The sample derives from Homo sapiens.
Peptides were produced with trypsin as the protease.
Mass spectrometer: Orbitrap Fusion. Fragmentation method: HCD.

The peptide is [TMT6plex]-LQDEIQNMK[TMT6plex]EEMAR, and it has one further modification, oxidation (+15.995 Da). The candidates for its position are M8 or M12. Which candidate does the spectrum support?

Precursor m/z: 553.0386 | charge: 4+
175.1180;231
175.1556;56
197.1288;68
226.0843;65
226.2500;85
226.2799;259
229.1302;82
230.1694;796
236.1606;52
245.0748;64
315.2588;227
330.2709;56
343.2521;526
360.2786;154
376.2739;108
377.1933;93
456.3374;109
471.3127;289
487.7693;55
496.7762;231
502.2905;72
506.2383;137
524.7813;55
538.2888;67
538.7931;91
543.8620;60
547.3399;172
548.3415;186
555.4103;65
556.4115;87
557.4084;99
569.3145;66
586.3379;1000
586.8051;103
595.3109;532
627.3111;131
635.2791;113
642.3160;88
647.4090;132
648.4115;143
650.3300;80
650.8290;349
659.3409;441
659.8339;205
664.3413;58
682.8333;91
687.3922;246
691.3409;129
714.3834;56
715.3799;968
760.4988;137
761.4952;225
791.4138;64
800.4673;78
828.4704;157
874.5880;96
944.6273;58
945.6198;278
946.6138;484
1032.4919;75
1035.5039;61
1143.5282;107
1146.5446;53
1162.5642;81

The site is M8, and the peptide is written [TMT6plex]-LQDEIQNM[Oxidation]K[TMT6plex]EEMAR. y_6(2+) at 496.7762, y_4 at 506.2383 and y_5 at 635.2791: consistent with M8, not with M12.

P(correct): 0.99
Assigned peaks:
m/z 175.1180: y_1
m/z 377.1933: y_3
m/z 506.2383: y_4
m/z 635.2791: y_5
m/z 496.7762: y_6(2+)
m/z 627.3111: y_8(2+)
m/z 691.3409: y_9(2+)
m/z 343.2521: b_1
m/z 471.3127: b_2
m/z 586.3379: b_3
m/z 715.3799: b_4
m/z 828.4704: b_5
m/z 229.1302: y_2-17
m/z 487.7693: y_6-18(2+)
m/z 595.3109: y_8-64(2+)
m/z 659.3409: y_9-64(2+)
m/z 682.8333: y_9-17(2+)
m/z 569.3145: b_3-17
m/z 315.2588: a_1
m/z 800.4673: a_5
m/z 230.1694: intact tag